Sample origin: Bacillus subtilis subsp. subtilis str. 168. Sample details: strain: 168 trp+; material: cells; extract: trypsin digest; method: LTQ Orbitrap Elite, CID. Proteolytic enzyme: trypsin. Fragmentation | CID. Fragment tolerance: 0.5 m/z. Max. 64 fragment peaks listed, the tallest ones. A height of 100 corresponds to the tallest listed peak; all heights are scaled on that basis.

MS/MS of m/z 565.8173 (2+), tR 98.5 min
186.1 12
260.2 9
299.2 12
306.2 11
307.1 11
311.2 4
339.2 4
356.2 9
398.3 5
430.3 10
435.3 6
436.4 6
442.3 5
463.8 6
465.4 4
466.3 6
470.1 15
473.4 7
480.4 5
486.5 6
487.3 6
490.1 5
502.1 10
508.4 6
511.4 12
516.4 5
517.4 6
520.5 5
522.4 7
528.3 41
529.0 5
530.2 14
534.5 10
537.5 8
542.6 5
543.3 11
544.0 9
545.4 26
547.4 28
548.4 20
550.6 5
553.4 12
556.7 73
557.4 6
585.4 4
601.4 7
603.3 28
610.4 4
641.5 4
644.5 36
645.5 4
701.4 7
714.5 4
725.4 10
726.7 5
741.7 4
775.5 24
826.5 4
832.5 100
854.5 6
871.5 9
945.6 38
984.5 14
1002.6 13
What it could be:
1. (cam)-AGLGMVDGILK: likely
Fragment ions: 186.1 (b2), 260.2 (y2), 299.2 (b3), 339.2 (b4-NH3), 356.2 (b4), 430.3 (y4), 473.4 (y9^2), 487.3 (b5), 502.1 (y10^2), 528.3 (y5-NH3), 545.4 (y5), 556.7 (precursor-H2O^2), 644.5 (y6), 645.5 (y6 iso1), 701.4 (b7), 775.5 (y7), 832.5 (y8), 871.5 (b9), 945.6 (y9), 984.5 (b10), 1002.6 (y10)